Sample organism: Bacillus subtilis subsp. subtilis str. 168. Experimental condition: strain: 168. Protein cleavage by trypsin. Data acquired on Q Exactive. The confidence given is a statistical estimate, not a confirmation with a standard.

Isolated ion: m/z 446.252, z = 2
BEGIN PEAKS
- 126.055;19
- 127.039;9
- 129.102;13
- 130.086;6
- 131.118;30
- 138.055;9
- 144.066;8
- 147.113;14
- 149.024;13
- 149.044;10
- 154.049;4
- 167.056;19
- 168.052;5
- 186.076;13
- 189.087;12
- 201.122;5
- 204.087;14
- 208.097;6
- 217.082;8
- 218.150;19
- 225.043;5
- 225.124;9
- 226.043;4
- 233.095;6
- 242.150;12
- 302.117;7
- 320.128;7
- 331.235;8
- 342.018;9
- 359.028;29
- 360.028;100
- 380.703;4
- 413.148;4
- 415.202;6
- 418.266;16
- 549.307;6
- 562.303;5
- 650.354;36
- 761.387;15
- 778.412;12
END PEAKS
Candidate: IQTMSLAK
How sure: confident, 99%
Modified residues: none
Elemental formula: C38H70N10O12S
Calculated monoisotopic mass: 890.4895 Da
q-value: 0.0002
From protein: Purine biosynthesis transcriptional repressor PurR (purR, P37551)
Precursor neutral mass: 890.489 Da
Order not fixed by the main ion series: none
Interpreted peaks: 147.113 y1+ +K, 218.150 y2+ +A, 331.235 y3+ +L, 418.266 y4+ +S, 549.307 y5+ +M, 650.354 y6+ +T, 778.412 y7+ +Q, 242.150 b2+ +IQ, 129.102 y1-H2O+, 130.086 y1-NH3+, 201.122 y2-NH3+, 761.387 y7-NH3+, 380.703 y7-H2O++, 225.124 b2-NH3+, 302.117 internal-TMS-H2O, 320.128 internal-TMS